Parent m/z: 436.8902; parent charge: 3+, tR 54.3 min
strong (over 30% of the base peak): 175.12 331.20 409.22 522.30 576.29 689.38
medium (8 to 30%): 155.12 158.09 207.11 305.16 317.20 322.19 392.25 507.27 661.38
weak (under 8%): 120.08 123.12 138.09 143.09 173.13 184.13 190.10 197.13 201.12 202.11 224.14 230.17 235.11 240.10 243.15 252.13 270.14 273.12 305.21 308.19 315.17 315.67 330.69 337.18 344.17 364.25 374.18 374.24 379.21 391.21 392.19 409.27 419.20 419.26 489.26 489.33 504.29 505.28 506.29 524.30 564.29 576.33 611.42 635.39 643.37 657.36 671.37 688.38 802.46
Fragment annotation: y1+ = 175.12 | y2+ = 322.19 | y3+ = 409.22 | y4+ = 522.30 | y5+ = 635.39 | b1+ = 392.25 | b2+ = 507.27 | y1-NH3+ = 158.09 | y2-NH3+ = 305.16 | y3-H2O+ = 391.21 | y3-NH3+ = 392.19 | y4-H2O+ = 504.29 | y4-NH3+ = 505.28 | b2-H2O+ = 489.26 | b3-H3PO4+ = 576.29 | b4-H3PO4+ = 689.38 | b5-H3PO4+ = 802.46 | a1+ = 364.25 | internal LS-CO = 173.13 | internal LS = 201.12 | internal SF-CO = 207.11 | internal SF = 235.11 | immonium F = 120.08 | intact tag = 305.21
Best hit: (+304.21)-SDS(+79.97)LLSFR (high)
Modifications: a TMTpro tag on the N-terminus and phosphorylation on S3
Calculated mass: 1307.6447 Da
Backbone bonds with an ion: 7 of 7
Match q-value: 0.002
Protein's organism: Homo sapiens
Order not shown by the fragments: none

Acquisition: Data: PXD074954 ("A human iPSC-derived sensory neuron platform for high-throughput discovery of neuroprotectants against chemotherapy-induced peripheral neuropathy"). The biological material was derived from Homo sapiens. Experimental condition: run type: fraction series; extract: Fe-NTA phosphopeptide enrichment; fraction: 20. Digestion of the proteins employed trypsin. The spectra come from Orbitrap Ascend, and fragmentation was by HCD.